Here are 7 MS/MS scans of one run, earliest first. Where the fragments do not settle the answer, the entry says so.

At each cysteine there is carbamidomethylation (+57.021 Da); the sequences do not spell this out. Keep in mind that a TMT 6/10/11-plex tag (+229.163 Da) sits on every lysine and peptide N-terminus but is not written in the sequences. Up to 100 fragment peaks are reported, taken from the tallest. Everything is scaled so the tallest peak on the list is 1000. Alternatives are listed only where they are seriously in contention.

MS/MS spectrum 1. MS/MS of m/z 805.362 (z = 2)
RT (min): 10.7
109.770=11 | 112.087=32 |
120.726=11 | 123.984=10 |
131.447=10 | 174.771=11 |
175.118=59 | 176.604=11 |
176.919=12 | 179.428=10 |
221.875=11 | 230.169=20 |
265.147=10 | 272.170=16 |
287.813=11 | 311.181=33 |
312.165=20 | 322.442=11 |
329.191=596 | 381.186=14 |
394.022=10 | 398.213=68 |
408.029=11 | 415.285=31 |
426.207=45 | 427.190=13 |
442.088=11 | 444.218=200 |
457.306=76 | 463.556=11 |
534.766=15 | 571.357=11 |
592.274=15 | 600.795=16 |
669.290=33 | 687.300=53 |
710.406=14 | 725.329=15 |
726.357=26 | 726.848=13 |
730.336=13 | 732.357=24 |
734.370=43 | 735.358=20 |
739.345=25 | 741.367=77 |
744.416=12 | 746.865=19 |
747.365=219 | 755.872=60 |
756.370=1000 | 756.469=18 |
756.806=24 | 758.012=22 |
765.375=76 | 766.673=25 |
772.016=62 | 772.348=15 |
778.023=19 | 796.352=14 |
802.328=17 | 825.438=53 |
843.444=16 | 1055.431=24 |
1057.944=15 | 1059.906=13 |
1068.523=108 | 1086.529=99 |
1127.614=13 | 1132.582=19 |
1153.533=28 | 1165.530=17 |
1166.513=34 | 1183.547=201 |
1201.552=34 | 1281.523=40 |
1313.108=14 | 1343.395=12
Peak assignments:
| m/z | ion |
|---|---|
| 175.118 | y1 |
| 272.170 | y2 |
| 329.191 | y3 |
| 444.218 | y4 |
| 687.300 | y6 |
| 802.328 | y7 |
| 457.306 | b2 |
| 1281.523 | b9 |
| 311.181 | y3-H2O |
| 312.165 | y3-NH3 |
| 426.207 | y4-H2O |
| 427.190 | y4-NH3 |
| 669.290 | y6-H2O |
| 1055.431 | y10-H3PO4 |
| 710.406 | b5-H3PO4 |
| 825.438 | b6-H3PO4 |
| 1068.523 | b8-H3PO4 |
| 534.766 | b8-H3PO4++ |
| 1183.547 | b9-H3PO4 |
| 592.274 | b9-H3PO4++ |
| 756.370 | prec-H3PO4++ |
| 796.352 | prec-H2O++ |
| 112.087 | immonium R-NH3 |
| 230.169 | tag ion |
Match: ARPSS[Phospho]DQDDGPR
Assignment confidence: tentative
Not ruled out: ARPS[Phospho]SDQDDGPR (tentative)
The site of the modification is ambiguous.

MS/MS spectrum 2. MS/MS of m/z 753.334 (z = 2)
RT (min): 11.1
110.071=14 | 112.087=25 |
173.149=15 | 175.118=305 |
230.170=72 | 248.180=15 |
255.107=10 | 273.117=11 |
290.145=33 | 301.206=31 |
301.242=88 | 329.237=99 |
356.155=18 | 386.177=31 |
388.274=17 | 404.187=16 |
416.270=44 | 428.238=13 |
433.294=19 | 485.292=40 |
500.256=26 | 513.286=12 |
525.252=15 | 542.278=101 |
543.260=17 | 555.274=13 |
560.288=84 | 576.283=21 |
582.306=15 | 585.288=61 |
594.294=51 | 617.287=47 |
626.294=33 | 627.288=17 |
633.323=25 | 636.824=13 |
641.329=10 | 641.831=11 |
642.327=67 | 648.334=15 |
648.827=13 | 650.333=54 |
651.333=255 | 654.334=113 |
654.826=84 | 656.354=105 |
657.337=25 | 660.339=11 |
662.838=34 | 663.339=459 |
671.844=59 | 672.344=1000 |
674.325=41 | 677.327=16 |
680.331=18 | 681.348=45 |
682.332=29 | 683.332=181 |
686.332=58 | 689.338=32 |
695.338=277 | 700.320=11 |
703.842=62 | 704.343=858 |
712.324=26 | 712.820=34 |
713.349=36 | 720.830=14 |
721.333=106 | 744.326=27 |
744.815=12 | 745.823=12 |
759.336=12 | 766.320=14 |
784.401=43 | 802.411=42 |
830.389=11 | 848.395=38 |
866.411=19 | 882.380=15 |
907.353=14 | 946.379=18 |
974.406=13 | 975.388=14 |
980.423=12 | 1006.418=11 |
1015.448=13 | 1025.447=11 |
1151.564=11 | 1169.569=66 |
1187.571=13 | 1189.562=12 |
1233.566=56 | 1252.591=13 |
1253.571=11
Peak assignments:
| m/z | ion |
|---|---|
| 175.118 | y1 |
| 290.145 | y2 |
| 560.288 | y4 |
| 329.237 | b1 |
| 416.270 | b2 |
| 946.379 | b6 |
| 273.117 | y2-NH3 |
| 428.238 | y3-H2O |
| 542.278 | y4-H2O |
| 543.260 | y4-NH3 |
| 759.336 | y6-NH3 |
| 485.292 | b3-H3PO4 |
| 848.395 | b6-H3PO4 |
| 882.380 | b6-CH4SO |
| 1233.566 | b9-H3PO4 |
| 617.287 | b9-H3PO4++ |
| 301.242 | a1 |
| 388.274 | a2 |
| 555.274 | a3 |
| 704.343 | prec-H3PO4++ |
| 721.333 | prec-CH4SO++ |
| 744.326 | prec-H2O++ |
| 744.815 | prec-NH3++ |
| 386.177 | int. DNR |
| 112.087 | immonium R-NH3 |
| 230.170 | tag ion |
Match: VSS[Phospho]M[Oxidation]TDNRDR
Assignment confidence: leaning
Not ruled out: VSSM[Oxidation]T[Phospho]DNRDR (doubtful)
The site of the modification is ambiguous.

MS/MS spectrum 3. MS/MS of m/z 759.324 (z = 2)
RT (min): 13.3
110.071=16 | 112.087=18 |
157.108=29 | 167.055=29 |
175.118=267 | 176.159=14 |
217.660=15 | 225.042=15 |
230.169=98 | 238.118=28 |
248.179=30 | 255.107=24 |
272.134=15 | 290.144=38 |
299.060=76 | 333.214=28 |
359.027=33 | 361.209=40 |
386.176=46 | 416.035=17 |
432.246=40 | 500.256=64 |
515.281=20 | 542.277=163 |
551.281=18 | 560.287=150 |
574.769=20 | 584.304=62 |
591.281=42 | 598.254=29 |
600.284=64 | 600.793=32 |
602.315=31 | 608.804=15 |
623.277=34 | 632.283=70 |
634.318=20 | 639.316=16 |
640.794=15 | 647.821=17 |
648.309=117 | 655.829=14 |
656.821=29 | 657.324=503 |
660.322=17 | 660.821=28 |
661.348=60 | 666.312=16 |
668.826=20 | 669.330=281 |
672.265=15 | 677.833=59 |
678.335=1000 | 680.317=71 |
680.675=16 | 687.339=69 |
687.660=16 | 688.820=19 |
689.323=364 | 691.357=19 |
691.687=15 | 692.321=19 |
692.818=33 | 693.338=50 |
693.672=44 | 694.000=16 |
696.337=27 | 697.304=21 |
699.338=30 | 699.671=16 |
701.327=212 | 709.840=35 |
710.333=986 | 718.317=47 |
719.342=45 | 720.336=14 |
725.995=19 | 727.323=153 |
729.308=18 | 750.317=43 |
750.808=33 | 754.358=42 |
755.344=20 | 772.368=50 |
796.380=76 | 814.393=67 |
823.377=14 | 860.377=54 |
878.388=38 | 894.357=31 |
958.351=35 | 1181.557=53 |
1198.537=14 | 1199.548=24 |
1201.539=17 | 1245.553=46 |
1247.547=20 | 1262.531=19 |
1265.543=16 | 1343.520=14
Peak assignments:
| m/z | ion |
|---|---|
| 175.118 | y1 |
| 290.144 | y2 |
| 560.287 | y5 |
| 772.368 | y7 |
| 361.209 | b1 |
| 432.246 | b2 |
| 958.351 | b6 |
| 1343.520 | b10 |
| 672.265 | b10++ |
| 157.108 | y1-H2O |
| 272.134 | y2-H2O |
| 542.277 | y5-H2O |
| 754.358 | y7-H2O |
| 755.344 | y7-NH3 |
| 515.281 | b3-CH4SO |
| 860.377 | b6-H3PO4 |
| 894.357 | b6-CH4SO |
| 1245.553 | b10-H3PO4 |
| 623.277 | b10-H3PO4++ |
| 333.214 | a1 |
| 551.281 | a3 |
| 710.333 | prec-H3PO4++ |
| 727.323 | prec-CH4SO++ |
| 750.317 | prec-H2O++ |
| 750.808 | prec-NH3++ |
| 386.176 | int. DGGR |
| 598.254 | int. PDGGRD |
| 112.087 | immonium R-NH3 |
| 230.169 | tag ion |
Match: MAM[Oxidation]S[Phospho]PDGGRDR
Assignment confidence: confident

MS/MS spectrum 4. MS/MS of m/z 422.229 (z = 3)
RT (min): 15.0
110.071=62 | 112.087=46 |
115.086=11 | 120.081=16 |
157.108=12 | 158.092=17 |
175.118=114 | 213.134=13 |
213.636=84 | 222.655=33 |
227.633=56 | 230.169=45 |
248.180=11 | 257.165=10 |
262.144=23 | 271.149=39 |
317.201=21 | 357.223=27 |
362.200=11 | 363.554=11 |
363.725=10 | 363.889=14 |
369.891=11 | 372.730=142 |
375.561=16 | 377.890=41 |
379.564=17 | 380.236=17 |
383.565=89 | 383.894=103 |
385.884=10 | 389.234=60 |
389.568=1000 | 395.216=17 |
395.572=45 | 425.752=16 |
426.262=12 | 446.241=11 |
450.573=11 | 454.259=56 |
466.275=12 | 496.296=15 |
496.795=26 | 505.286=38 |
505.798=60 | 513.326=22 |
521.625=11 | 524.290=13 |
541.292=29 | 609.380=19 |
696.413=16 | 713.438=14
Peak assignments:
| m/z | ion |
|---|---|
| 175.118 | y1 |
| 222.655 | y3++ |
| 317.201 | b1 |
| 454.259 | b2 |
| 227.633 | b2++ |
| 541.292 | b3 |
| 271.149 | b3++ |
| 157.108 | y1-H2O |
| 158.092 | y1-NH3 |
| 513.326 | y4-H3PO4 |
| 257.165 | y4-H3PO4++ |
| 713.438 | y6-H3PO4 |
| 357.223 | y6-H3PO4++ |
| 425.752 | y7-H3PO4++ |
| 262.144 | b3-H2O++ |
| 362.200 | b5-H3PO4++ |
| 496.795 | b7-H3PO4++ |
| 426.262 | a2 |
| 389.568 | prec-H3PO4+++ |
| 110.071 | immonium H |
| 112.087 | immonium R-NH3 |
| 230.169 | tag ion |
Match: SHSLS[Phospho]IRR
Assignment confidence: confident

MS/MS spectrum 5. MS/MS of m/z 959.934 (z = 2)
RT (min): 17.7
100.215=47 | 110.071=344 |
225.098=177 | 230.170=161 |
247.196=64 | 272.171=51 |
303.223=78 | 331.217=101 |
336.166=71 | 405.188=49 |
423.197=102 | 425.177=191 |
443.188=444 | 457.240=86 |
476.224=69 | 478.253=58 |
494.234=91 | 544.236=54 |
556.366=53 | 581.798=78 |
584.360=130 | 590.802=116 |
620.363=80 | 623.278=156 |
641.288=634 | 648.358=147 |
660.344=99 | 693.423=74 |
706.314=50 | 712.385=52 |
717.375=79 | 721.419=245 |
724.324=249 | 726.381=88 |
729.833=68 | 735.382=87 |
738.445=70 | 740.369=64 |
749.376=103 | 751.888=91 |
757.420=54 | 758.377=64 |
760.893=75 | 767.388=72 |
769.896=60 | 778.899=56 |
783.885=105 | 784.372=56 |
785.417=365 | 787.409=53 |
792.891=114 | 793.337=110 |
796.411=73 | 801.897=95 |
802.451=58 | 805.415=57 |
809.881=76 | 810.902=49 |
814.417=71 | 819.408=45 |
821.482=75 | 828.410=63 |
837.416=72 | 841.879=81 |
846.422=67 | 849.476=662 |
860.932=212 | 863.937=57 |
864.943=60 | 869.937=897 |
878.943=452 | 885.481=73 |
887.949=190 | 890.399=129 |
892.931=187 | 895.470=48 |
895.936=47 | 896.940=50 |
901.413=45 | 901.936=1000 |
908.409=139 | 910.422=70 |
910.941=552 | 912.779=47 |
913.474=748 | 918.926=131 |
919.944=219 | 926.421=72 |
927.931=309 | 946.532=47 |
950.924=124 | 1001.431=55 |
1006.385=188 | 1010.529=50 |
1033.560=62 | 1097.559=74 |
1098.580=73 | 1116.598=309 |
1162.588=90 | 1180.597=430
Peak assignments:
| m/z | ion |
|---|---|
| 443.188 | y4 |
| 544.236 | y5 |
| 641.288 | y6 |
| 1006.385 | y9 |
| 331.217 | b1 |
| 478.253 | b2 |
| 648.358 | b4 |
| 785.417 | b5 |
| 913.474 | b6 |
| 1010.529 | b7 |
| 1097.559 | b8 |
| 425.177 | y4-H2O |
| 623.278 | y6-H2O |
| 724.324 | y7-H3PO4 |
| 908.409 | y9-H3PO4 |
| 584.360 | b4-CH4SO |
| 721.419 | b5-CH4SO |
| 849.476 | b6-CH4SO |
| 895.470 | b6-H2O |
| 946.532 | b7-CH4SO |
| 1033.560 | b8-CH4SO |
| 1180.597 | b9-H3PO4 |
| 590.802 | b9-H3PO4++ |
| 729.833 | b11-H2O++ |
| 758.377 | b12-H3PO4++ |
| 801.897 | b13-H3PO4++ |
| 841.879 | b13-H2O++ |
| 837.416 | b14-H3PO4++ |
| 303.223 | a1 |
| 620.363 | a4 |
| 757.420 | a5 |
| 885.481 | a6 |
| 910.941 | prec-H3PO4++ |
| 927.931 | prec-CH4SO++ |
| 950.924 | prec-H2O++ |
| 336.166 | int. PTH |
| 423.197 | int. PTHS |
| 494.234 | int. PTHSA |
| 110.071 | immonium H |
| 230.170 | tag ion |
Match: TM[Oxidation]GLHQPST[Phospho]PTHSAE
Assignment confidence: confident

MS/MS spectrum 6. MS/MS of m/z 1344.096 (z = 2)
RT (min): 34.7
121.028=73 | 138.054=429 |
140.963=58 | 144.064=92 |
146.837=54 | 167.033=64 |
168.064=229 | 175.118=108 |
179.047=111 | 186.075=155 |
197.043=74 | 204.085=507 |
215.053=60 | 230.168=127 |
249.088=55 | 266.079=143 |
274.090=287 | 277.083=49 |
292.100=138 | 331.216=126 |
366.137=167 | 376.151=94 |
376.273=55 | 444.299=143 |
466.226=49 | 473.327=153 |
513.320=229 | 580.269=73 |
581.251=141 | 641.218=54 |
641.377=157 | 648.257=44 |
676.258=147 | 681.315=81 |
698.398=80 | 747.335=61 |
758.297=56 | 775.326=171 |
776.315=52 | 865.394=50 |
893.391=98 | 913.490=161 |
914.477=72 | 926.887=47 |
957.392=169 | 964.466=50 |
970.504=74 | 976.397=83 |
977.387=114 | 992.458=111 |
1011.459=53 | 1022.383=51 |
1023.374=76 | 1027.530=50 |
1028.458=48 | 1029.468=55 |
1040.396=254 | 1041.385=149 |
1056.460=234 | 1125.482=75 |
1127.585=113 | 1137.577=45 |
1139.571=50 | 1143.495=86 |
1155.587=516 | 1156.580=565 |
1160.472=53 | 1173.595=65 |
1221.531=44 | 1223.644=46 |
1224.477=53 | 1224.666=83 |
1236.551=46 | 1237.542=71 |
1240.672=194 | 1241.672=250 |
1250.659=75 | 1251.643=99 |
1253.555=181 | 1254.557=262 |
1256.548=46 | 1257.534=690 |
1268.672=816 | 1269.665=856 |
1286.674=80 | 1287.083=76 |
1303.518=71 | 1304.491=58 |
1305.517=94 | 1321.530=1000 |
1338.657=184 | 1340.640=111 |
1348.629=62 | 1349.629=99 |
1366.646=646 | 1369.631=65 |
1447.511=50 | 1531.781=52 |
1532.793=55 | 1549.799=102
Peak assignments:
| m/z | ion |
|---|---|
| 179.047 | y1 |
| 266.079 | y2 |
| 641.218 | y5 |
| 1040.396 | y9 |
| 1224.477 | y11 |
| 1321.530 | y12 |
| 331.216 | b1 |
| 444.299 | b2 |
| 1011.459 | b7 |
| 1253.555 | b10 |
| 1366.646 | b11 |
| 976.397 | y9-CH4SO |
| 1022.383 | y9-H2O |
| 1023.374 | y9-NH3 |
| 1160.472 | y11-CH4SO |
| 1257.534 | y12-CH4SO |
| 1303.518 | y12-H2O |
| 513.320 | b3-H3PO4 |
| 641.377 | b4-H3PO4 |
| 698.398 | b5-H3PO4 |
| 865.394 | b6-H2O |
| 913.490 | b7-H3PO4 |
| 970.504 | b8-H3PO4 |
| 1027.530 | b9-H3PO4 |
| 1155.587 | b10-H3PO4 |
| 1268.672 | b11-H3PO4 |
| 1348.629 | b11-H2O |
| 1349.629 | b11-NH3 |
| 1549.799 | b14-H3PO4 |
| 1338.657 | a11 |
| 376.151 | int. M[Oxidation]EV |
| 466.226 | int. PPSPS |
| 580.269 | int. PPSPSN |
| 676.258 | int. PSNTM[Oxidation]E |
| 230.168 | tag ion |
| 1156.580 | b10-H3PO4 M+1 |
| 1254.557 | b10 M+1 |
| 1269.665 | b11-H3PO4 M+1 |
Match: TLS[Phospho]QGSQGGQLPPSPSNTM[Oxidation]EVSC
Assignment confidence: fairly confident
Not ruled out: TLSQGS[Phospho]QGGQLPPSPSNTM[Oxidation]EVSC (doubtful)
The site of the modification is ambiguous.

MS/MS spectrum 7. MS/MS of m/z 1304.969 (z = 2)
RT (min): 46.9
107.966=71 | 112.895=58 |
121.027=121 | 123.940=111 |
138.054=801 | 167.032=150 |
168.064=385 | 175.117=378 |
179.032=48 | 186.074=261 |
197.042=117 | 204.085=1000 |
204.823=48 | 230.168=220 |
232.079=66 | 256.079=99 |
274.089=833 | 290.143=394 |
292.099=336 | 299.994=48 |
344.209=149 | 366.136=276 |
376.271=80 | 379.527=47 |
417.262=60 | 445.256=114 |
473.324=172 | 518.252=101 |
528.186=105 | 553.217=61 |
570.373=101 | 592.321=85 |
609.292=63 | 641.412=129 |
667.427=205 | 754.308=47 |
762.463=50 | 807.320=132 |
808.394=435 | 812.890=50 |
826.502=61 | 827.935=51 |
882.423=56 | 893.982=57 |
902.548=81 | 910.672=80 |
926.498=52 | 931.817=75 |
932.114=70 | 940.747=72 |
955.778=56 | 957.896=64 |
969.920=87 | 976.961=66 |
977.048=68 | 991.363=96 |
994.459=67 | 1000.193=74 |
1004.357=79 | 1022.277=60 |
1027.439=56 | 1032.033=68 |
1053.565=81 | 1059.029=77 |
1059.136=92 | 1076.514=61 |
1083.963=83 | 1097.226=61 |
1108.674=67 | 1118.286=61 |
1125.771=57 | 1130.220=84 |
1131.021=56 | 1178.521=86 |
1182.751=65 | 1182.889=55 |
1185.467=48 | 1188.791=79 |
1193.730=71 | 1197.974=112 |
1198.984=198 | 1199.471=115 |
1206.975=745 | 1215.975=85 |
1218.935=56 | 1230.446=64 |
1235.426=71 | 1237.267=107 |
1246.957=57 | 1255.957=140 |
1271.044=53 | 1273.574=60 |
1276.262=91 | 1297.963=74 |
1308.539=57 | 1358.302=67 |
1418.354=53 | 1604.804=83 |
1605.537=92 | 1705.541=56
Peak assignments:
| m/z | ion |
|---|---|
| 175.117 | y1 |
| 290.143 | y2 |
| 518.252 | y4 |
| 807.320 | y6 |
| 344.209 | b1 |
| 445.256 | b2 |
| 592.321 | b3 |
| 808.394 | b5 |
| 991.363 | y8-H3PO4 |
| 1235.426 | y10-H3PO4 |
| 1178.521 | b8-H3PO4 |
| 417.262 | a2 |
| 1255.957 | prec-H3PO4++ |
| 230.168 | tag ion |
Match: NTFTDWS[Phospho]DEDS[Phospho]DCEIDDR
Assignment confidence: confident

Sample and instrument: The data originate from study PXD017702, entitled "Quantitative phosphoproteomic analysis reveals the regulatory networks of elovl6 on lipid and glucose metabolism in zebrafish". Sample source (organism): Danio rerio. The sample: material: liver; extract: IMAC phosphopeptide enrichment; tmt mix: wild type and elovl6 knockout livers. Proteins were digested with trypsin. Data were collected with HCD fragmentation on Q Exactive Plus.